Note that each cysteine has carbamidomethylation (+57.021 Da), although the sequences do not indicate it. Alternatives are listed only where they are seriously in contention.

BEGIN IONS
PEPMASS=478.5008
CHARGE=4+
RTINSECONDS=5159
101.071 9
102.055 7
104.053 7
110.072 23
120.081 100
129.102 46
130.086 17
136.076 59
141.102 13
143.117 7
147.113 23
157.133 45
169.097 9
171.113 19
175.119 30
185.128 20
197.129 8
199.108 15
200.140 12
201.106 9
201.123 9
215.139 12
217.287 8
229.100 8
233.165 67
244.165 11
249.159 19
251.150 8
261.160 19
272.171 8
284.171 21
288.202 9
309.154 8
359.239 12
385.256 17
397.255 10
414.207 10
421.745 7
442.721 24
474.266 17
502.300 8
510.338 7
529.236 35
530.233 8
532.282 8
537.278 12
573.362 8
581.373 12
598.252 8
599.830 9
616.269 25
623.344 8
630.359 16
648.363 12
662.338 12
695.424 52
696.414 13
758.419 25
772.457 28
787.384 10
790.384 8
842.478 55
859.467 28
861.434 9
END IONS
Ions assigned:
y(1) +R	175.119
y(2) +I	288.202
y(3) +A	359.239
y(4) +D	474.266
y(8)	842.478
y(8) 2+	421.745
y(11) 2+ +PMK	599.830
y(12) 2+ +P	648.363
b(3) +REQ	414.207
b(4) +D	529.236
b(5) +S	616.269
b(5)-H2O	598.252
imm(Q)	101.071
imm(E)	102.055
imm(M)	104.053
Best hit: REQDSPPMKPSALDAIR
Probability: 99%
Alternative assignments: none found
Modifications: none
Molecular formula: C80H135N25O27S
Theoretical neutral mass: 1909.9680 Da
Precursor error: +3.2 ppm
Bonds covered: 9 of 16
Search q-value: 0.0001
From protein: Reticulon-1 (RTN1, Q16799)
Protein's organism: Homo sapiens

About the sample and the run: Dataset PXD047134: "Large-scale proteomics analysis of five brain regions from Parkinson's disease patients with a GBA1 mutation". Organism(s): Homo sapiens. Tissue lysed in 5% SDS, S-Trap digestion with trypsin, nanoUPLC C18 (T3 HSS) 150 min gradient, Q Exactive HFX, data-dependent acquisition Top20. Experimental condition: material: brain tissue; clinical group: control. Enzymatic digestion was performed using trypsin. The peptide ions were fragmented by HCD.